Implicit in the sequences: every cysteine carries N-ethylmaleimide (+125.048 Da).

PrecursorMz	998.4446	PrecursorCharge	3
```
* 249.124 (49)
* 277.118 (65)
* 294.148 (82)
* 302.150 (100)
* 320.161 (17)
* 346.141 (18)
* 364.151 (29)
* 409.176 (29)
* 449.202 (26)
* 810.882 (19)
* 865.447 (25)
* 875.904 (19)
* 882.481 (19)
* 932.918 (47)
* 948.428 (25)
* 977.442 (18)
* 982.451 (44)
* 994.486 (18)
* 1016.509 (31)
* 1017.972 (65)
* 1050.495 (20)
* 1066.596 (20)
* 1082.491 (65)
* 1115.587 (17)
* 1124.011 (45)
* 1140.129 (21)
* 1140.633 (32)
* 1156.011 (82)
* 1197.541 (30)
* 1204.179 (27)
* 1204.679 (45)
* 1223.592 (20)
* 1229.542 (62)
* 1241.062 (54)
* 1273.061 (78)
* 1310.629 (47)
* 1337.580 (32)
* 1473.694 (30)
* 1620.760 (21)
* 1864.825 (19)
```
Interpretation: ATFESFM[Oxidation]EAVDEFYSTQESQKIDM[Oxidation]K, confident, 99%
Precursor error: +4.2 ppm
Matched intensity: 82%
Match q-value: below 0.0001
Annotated peaks: internal TF = 249.124 | y2-NH3 = 277.118 | y2 = 294.148 | b3-H2O = 302.150 | b3 = 320.161 | internal FES-H2O = 346.141 | internal FES = 364.151 | y3 = 409.176 | b4 = 449.202 | y13²⁺ = 810.882 | y7 = 865.447 | y15²⁺ = 932.918 | y16²⁺ = 982.451 | y8 = 994.486 | y17²⁺ = 1017.972 | y18-CH4SO²⁺ = 1050.495 | y18²⁺ = 1082.491 | y19-CH4SO²⁺ = 1124.011 | y19²⁺ = 1156.011 | y20-CH4SO²⁺ = 1197.541 | y10 = 1223.592 | y20²⁺ = 1229.542 | y21-CH4SO²⁺ = 1241.062 | y21²⁺ = 1273.061 | y11 = 1310.629 | y22²⁺ = 1337.580 | y12 = 1473.694 | y13 = 1620.760 | y15 = 1864.825

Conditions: The sample material stems from Drosophila melanogaster. Recorded for this sample: strain: S2R+; material: cells; genotype: control knockdown (lacZ dsRNA). Protein cleavage by trypsin. The fragmentation method was HCD, and the measurements were made on Q Exactive Plus.